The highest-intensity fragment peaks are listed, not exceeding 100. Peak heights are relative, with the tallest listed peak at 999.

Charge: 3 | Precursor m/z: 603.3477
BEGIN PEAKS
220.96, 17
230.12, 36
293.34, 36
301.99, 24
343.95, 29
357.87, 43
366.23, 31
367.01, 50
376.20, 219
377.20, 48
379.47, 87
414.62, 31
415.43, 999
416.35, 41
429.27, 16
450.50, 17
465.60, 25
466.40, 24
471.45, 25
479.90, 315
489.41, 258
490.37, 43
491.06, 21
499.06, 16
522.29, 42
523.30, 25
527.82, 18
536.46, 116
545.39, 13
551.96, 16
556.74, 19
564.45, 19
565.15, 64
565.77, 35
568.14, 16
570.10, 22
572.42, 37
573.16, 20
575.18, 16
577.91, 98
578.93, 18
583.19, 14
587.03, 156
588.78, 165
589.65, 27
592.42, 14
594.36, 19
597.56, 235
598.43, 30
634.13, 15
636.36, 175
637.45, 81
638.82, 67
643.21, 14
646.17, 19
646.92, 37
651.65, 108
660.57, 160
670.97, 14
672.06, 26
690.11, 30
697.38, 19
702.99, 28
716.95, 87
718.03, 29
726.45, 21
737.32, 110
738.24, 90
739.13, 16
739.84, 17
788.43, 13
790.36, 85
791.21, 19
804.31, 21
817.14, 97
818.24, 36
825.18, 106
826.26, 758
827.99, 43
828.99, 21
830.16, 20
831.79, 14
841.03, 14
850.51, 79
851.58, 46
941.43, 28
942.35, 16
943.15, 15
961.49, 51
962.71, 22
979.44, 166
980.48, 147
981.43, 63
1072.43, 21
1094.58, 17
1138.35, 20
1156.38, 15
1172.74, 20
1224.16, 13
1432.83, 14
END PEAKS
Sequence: (tmt)-AQREDELTFIK(tmt)
P(correct): 0.99
Calculated mass: 1807.0245 Da
Intensity explained: 52%
Backbone bonds with an ion: 7 of 10
From protein: 1-phosphatidylinositol 4,5-bisphosphate phosphodiesterase gamma-1 (PLCG1, P19174)
Residues: 804-814
Protein's organism: Homo sapiens
Neutral mass: 1807.021 Da
Residues whose order the peaks leave open: A1-R3, E4-D5
Interpreted peaks:
mz,ion
293.34,b3++
376.20,y1
377.20,y1 M+1
415.43,b5++
479.90,b6++
489.41,y2
536.46,b7++
577.91,b8-H2O++
587.03,b8++
597.56,precursor-H2O+++
636.36,y3
637.45,y3 M+1
651.65,b9-H2O++ or b9-NH3++
660.57,b9++
716.95,b10++
737.32,y4
850.51,y5
851.58,y5 M+1
941.43,b6-NH3
942.35,b6-NH3 M+1
961.49,y6-H2O
979.44,y6

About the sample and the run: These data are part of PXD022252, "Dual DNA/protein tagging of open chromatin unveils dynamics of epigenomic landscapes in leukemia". Taxonomy: Homo sapiens. Proteins were subjected to digestion with trypsin. Which instrument and fragmentation? LTQ Orbitrap and CID. Fragments were measured at unit resolution, so match them within 0.5 m/z.